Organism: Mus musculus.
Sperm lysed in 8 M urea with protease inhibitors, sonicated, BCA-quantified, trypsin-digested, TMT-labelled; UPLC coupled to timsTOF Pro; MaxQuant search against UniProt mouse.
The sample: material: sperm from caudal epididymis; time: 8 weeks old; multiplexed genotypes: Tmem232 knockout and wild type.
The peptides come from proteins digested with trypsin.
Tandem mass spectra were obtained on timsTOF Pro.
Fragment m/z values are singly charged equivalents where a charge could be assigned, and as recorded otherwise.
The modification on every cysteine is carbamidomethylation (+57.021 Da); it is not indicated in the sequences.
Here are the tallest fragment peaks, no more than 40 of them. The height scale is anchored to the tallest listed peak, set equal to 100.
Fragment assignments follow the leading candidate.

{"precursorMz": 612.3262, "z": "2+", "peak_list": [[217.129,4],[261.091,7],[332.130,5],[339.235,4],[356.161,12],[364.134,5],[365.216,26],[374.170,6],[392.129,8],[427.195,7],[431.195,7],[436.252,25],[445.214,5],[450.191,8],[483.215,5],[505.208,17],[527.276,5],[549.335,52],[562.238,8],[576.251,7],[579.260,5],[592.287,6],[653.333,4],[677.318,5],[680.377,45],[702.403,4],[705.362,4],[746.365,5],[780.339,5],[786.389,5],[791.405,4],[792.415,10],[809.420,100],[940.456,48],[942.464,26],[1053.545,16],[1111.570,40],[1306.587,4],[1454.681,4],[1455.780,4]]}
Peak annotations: y3 +FAK 365.22; y4 +A 436.25; y5 +I 549.34; y6 +M 680.38; y7 +E 809.42; y8 +M 940.46; y9 +L 1053.55; y9^2 527.28; y7-H2O 791.41; internal ME 261.09; internal LME-H2O 356.16; internal LME 374.17; internal MEM 392.13; internal GLME 431.20
Match: LGLMEMIAFAK (99%)
Formula: C56H94N12O14S2
Error: -6.2 ppm
Matched intensity: 64%
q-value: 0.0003
Measured neutral mass: 1222.638 Da
Stretches of unproven order: L1-G2, F9-K11